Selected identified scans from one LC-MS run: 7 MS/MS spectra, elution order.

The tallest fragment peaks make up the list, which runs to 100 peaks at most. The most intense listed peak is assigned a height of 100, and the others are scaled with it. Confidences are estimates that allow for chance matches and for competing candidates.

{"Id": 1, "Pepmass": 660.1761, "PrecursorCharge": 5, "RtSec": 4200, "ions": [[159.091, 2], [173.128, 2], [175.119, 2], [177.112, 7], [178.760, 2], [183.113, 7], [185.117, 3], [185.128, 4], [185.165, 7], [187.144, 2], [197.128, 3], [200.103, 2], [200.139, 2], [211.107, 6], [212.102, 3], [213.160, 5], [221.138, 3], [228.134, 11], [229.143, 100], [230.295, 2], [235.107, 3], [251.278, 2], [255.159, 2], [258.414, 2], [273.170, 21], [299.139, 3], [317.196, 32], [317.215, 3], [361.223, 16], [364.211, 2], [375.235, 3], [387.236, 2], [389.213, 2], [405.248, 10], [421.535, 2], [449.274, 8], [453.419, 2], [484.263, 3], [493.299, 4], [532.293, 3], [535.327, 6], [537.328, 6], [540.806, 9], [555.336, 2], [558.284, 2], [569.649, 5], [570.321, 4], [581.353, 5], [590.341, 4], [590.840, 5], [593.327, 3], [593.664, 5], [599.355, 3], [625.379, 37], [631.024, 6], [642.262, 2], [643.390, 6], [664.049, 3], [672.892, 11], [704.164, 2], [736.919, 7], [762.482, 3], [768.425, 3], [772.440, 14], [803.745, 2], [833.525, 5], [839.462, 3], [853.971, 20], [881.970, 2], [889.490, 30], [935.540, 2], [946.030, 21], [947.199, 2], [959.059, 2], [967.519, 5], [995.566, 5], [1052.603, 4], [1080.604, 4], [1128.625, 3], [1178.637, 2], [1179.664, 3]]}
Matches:
- LNPNDTKVLAQLVIAYAQFQPKRALELSR, probability 0.90
Neutral mass: 3295.844 Da | Order not shown by the fragments: L1-N2, P3-L12, P21-E26, L27-S28
Ions assigned: y15^2 at 889.490, y16^2 at 946.030, y14^2 at 853.971, y13^2 at 772.440, y11^2 at 672.892, b2 at 228.134, y12^2 at 736.919, b2-NH3 at 211.107, y9^2 at 535.327, y16^3 at 631.024, y10-NH3^2 at 590.840, y14^3 at 569.649, y15^3 M+1 at 593.664, y15^3 at 593.327, y17^3 at 664.049, y10^2 at 599.355, y3 at 375.235, a2 at 200.139, y1 at 175.119

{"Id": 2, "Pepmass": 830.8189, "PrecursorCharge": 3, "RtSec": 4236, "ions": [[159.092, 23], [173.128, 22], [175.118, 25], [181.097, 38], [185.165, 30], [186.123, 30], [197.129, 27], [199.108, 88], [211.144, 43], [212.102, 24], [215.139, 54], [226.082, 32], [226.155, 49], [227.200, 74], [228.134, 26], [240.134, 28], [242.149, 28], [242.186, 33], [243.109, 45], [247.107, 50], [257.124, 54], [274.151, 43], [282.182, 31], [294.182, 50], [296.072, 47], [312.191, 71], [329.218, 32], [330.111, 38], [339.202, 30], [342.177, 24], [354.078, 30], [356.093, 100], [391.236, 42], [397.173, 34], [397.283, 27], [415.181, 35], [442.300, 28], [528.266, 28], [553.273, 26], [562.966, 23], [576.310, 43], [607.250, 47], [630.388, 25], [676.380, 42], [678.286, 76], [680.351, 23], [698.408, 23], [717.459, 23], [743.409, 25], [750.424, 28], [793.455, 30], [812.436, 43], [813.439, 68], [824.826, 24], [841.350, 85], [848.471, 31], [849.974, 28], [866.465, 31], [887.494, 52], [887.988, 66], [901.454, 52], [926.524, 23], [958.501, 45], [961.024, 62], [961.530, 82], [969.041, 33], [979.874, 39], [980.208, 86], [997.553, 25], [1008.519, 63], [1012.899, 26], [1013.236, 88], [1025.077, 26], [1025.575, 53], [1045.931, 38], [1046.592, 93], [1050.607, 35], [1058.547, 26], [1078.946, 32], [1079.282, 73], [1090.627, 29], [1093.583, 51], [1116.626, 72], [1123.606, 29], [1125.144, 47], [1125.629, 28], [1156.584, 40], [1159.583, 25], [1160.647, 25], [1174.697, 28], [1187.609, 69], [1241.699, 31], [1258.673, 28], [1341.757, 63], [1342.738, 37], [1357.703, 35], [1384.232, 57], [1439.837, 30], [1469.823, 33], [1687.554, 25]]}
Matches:
- IKSLKFATEAAITILRIDDMIK, probability 0.90
Neutral mass: 2489.435 Da | Order not shown by the fragments: I1-K2, A7-A11, I12-T13, I14-D19, M20-K22
Ions assigned: y17^2 M+1 at 961.530, y9 at 1116.626, b3-NH3 at 312.191, y16^2 M+1 at 887.988, y17^2 at 961.024, y18^2 M+1 at 1025.575, y16^2 at 887.494, y20^2 at 1125.144, y3 at 391.236, b19^2 at 1050.607, b2 at 242.186, b3 at 329.218, y20^3 at 750.424, b4 at 442.300, y18^2 at 1025.077, b11 at 1160.647, parent-H2O^3 at 824.826, b6 at 717.459
Apparently also in the isolation window: AANQPESTIVVVGTVTDDARLLVVPKLTVC[Carbamidomethyl]ALHVTQTAR, charge 5, m/z 829.46; its peaks: y1 at 175.118, b3 at 257.124, y5 at 576.310, y7 at 812.436, y10 at 1156.584

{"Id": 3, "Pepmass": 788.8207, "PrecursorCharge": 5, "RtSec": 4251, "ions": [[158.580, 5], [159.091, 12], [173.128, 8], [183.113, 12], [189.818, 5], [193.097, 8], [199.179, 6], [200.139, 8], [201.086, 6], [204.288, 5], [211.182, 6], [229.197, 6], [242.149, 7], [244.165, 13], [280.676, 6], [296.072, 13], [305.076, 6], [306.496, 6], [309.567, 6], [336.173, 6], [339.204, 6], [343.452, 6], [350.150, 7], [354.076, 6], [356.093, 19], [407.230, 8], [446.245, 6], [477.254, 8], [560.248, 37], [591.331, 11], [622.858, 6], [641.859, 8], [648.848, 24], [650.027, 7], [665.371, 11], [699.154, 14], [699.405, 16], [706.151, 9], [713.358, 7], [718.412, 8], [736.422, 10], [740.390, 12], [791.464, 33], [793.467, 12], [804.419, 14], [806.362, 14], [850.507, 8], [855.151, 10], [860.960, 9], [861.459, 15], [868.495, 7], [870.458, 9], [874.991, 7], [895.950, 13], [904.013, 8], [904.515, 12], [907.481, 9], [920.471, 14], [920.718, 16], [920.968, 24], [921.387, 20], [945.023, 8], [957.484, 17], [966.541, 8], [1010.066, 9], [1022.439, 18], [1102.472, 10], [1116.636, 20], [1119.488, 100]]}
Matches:
- RPPNTVKC[Carbamidomethyl]GQLLDQLKVALVKMAFLPTDGNDAQSSK, probability 0.90
Neutral mass: 3939.067 Da | Order not shown by the fragments: R1-V6, G9-D13, K16-V17, L19-L25, G29-K36
Ions assigned: y11 at 1119.488, y11^2 at 560.248, y9 at 921.387, y10 at 1022.439, b15^2 M+1 at 861.459, y8 at 806.362, b14^2 at 804.419, b7 at 793.467, b13^2 at 740.390, b6 at 665.371, y11-NH3 at 1102.472, b18^2 at 1010.066, b15^2 at 860.960, b8^2 at 477.254, b17^3 at 650.027, internal MAF at 350.150

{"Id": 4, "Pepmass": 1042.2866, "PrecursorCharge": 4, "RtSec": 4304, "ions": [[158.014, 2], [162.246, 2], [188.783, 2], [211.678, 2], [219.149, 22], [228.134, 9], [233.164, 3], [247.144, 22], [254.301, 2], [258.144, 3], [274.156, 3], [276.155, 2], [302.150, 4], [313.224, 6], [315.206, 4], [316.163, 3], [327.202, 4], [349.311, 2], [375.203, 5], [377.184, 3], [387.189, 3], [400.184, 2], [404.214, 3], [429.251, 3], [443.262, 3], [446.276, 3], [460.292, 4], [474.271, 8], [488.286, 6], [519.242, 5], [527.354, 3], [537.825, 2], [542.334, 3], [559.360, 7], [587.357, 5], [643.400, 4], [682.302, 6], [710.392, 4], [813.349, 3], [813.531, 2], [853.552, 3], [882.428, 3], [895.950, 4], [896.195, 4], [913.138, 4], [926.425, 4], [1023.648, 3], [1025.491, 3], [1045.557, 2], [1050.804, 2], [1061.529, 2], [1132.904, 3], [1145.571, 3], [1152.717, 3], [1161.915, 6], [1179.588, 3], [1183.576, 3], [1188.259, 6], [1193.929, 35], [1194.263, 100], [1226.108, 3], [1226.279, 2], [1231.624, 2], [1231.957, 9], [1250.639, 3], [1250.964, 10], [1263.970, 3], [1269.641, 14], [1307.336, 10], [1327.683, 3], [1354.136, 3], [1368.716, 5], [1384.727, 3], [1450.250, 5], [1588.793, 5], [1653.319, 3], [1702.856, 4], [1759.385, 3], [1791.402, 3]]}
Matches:
- VFLGGLPSNVTETDLRTFFNRYGKVTEVVIMYDQEK, probability 0.90
Neutral mass: 4165.117 Da | Order not shown by the fragments: V1-F2, P7-V10, T11-D14, L15-V28, E35-K36
Ions assigned: y30^3 M+1 at 1194.263, y30^3 at 1193.929, a2 at 219.149, b2 at 247.144, y33^3 at 1269.641, y32^3 M+1 at 1250.964, y34^3 at 1307.336, internal LGG at 228.134, y31^3 M+1 at 1231.957, b5 at 474.271, a6 at 559.360, y5 at 682.302, internal FLGG at 375.203, y4 at 519.242, y22^2 at 1368.716, b6 at 587.357, y7 at 926.425, y32^3 at 1250.639, y3 at 404.214, a5 at 446.276, y6 at 813.349, y8 at 1025.491, y2-H2O at 258.144, y3-NH3 at 387.189, y31^3 at 1231.624, y26^3 at 1061.529, y2 at 276.155

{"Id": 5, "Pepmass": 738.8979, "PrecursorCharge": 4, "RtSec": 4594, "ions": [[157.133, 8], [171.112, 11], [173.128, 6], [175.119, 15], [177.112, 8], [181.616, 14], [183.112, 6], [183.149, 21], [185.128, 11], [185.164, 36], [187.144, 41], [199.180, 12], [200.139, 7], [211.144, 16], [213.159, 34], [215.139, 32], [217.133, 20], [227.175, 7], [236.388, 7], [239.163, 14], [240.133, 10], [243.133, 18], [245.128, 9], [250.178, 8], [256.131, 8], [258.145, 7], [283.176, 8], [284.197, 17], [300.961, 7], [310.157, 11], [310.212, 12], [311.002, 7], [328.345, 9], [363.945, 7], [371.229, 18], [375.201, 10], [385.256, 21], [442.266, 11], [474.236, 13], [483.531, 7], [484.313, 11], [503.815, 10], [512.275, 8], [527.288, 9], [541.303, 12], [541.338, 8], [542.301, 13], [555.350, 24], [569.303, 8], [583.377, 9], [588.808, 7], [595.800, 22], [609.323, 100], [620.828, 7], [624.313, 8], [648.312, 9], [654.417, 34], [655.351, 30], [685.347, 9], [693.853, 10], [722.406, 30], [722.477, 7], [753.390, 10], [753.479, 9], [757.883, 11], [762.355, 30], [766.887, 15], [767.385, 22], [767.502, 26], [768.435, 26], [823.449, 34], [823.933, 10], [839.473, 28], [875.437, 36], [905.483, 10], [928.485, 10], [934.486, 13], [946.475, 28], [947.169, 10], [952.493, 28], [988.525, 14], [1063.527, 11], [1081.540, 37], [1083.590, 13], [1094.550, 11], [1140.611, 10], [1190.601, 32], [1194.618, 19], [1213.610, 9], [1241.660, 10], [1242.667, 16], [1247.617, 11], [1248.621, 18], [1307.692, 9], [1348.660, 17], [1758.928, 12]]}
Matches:
- TLENSIASIRENGFLILEETLPTYTK, probability 0.90
Neutral mass: 2951.562 Da | Order not shown by the fragments: T1-L2, E3-R10, E11-F14, T23-K26
Ions assigned: y5 at 609.323, a2 at 187.144, y9 at 1081.540, y7 at 823.449, b2 at 215.139, y6 at 722.406, y8 at 952.493, b14^2 M+1 at 767.385, y10 at 1194.618, b14^2 at 766.887, y16^2 at 934.486, b16 at 1758.928, y9-H2O at 1063.527, b14-H2O^2 at 757.883, y11 at 1307.692, y4 at 512.275, y10-H2O^2 at 588.808

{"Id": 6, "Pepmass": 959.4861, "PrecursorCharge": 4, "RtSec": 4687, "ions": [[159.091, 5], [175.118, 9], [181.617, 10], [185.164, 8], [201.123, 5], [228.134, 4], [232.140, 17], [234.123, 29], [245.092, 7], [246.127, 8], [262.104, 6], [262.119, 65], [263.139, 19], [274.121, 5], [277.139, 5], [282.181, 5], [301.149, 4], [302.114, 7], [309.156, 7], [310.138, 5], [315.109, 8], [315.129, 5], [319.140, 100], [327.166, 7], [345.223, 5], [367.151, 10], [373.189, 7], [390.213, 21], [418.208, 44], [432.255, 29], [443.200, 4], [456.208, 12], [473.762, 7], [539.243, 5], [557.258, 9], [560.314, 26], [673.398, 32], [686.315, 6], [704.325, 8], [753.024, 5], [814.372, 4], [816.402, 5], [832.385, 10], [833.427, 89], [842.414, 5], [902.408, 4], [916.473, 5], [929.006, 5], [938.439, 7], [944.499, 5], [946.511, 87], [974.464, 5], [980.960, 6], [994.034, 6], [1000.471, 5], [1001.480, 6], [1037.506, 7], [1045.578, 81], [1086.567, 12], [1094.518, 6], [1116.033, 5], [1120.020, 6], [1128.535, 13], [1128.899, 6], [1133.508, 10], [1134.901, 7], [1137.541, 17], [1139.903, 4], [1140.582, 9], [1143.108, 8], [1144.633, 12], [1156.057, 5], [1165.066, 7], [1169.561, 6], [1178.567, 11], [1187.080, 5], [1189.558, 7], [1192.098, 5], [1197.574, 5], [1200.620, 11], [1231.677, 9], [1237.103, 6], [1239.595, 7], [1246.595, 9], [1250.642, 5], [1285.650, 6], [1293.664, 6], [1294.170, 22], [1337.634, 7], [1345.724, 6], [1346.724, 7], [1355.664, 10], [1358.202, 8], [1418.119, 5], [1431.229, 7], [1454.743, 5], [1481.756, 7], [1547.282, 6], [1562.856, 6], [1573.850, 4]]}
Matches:
- NFGVPTQETFQSVDLWERQNLNSVVIC[Carbamidomethyl]LQSLGR, probability 0.99
Neutral mass: 3833.915 Da | Order not shown by the fragments: N1-F2, P5-E8, F10-Q11, S12-V13, W16-E17, R18-L21, S23-V24
Ions assigned: b3 at 319.140, y7 at 833.427, y8 at 946.511, y9 at 1045.578, b2 at 262.119, b4 at 418.208, y6 at 673.398, y4 at 432.255, a2 at 234.123, y5 at 560.314, a4 at 390.213, y2 at 232.140, internal PTQE at 456.208, y18^2 at 1086.567, y20^2 at 1200.620, y1 at 175.118, internal PTQET at 557.258, y11 at 1231.677, internal PTQETF at 704.325, internal IC[Carbamidomethyl]-CO at 246.127, y19^2 at 1143.108, y8^2 at 473.762, internal PTQ-H2O at 309.156, y25^2 at 1481.756, internal PTQ at 327.166, internal VIC[Carbamidomethyl] at 373.189, b3-NH3 at 302.114, b23-NH3^2 at 1337.634, y24^2 at 1431.229, b2-NH3 at 245.092, y12 M+1 at 1346.724, y22^2 at 1293.664, y12 at 1345.724, y20-NH3^2 at 1192.098, b9 at 974.464, y7-NH3 at 816.402, y16^2 at 929.006, internal IC[Carbamidomethyl] at 274.121, internal SL at 201.123, imm(W) at 159.091, y3 at 345.223, internal NL at 228.134, internal NSV at 301.149, y29^3 at 1139.903

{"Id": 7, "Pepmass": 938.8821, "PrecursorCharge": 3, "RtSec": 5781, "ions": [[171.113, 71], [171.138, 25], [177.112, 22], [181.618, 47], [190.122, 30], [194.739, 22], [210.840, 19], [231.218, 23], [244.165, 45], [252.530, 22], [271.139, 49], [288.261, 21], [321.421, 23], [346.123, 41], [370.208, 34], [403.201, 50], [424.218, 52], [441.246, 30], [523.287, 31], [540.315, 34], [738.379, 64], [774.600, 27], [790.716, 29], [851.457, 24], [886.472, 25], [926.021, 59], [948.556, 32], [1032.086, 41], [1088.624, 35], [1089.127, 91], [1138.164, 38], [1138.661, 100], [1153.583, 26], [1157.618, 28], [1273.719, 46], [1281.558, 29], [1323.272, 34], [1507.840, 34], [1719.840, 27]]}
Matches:
- AVVGNVVLTLVEIC[Carbamidomethyl]ASLKAHALAQLPK, probability 0.90
Neutral mass: 2813.624 Da | Order not shown by the fragments: A1-V2, V3-N5, T9-I13, C14-K18, A19-L25, P26-K27
Ions assigned: y21^2 M+1 at 1138.661, y20^2 M+1 at 1089.127, b2 at 171.113, b5-NH3 at 424.218, internal VGN at 271.139, y2 at 244.165, y19^2 at 1032.086, y21^2 at 1138.164, y20^2 at 1088.624, b6 at 540.315, internal VVGN at 370.208, y14 at 1507.840, y9 at 948.556, b6-NH3 at 523.287, b5 at 441.246

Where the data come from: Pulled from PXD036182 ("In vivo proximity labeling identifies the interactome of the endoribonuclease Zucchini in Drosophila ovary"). Sample species: Drosophila melanogaster. The sample: material: ovary; extract: streptavidin-enriched biotinylated peptides. Digest: trypsin. Precursors were fragmented using HCD; instrument: Orbitrap Eclipse.